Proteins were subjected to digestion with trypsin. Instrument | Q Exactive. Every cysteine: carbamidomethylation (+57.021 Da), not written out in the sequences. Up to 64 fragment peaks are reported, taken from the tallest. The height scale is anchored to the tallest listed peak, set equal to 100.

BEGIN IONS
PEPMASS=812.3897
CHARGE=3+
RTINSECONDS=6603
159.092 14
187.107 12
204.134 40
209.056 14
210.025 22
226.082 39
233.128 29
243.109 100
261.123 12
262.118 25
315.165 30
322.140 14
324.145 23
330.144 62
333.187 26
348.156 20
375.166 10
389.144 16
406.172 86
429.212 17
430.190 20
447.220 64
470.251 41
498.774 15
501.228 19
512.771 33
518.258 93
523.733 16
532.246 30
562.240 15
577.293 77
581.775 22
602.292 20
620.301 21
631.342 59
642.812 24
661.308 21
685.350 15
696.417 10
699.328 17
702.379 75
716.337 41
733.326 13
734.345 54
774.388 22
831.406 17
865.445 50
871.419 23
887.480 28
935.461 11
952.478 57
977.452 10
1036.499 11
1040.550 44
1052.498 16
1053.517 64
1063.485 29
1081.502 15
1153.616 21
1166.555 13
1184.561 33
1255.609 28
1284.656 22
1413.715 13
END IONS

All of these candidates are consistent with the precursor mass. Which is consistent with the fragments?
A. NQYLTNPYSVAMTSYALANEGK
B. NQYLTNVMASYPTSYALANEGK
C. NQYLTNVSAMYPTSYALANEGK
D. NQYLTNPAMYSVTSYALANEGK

Final answer: A, NQYLTNPYSVAMTSYALANEGK. Totals of matched b and y ions: 16 for A, 12 for B, 12 for C and 13 for D.

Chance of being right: 0.99
Matched peaks:
243.109: b2
518.258: y5
406.172: b3
702.379: y7
1053.517: y10
447.220: y4
330.144: int. PYS-H2O
631.342: y6
952.478: y9
734.345: b6
865.445: y8
716.337: b6-H2O
204.134: y2
226.082: b2-NH3
1184.561: y11
315.165: y3-H2O
233.128: int. PY-CO
1063.485: b9-H2O
1255.609: y12
620.301: b5
348.156: int. PYS
430.190: y4-NH3
602.292: b5-H2O
501.228: y5-NH3
831.406: b7
429.212: y4-H2O
389.144: b3-NH3
685.350: y7-NH3
1081.502: b9
322.140: int. SYA
1166.555: y11-H2O
187.107: y2-NH3
261.123: int. PY
1036.499: y10-NH3
935.461: y9-NH3
375.166: int. NPY
977.452: b8-NH3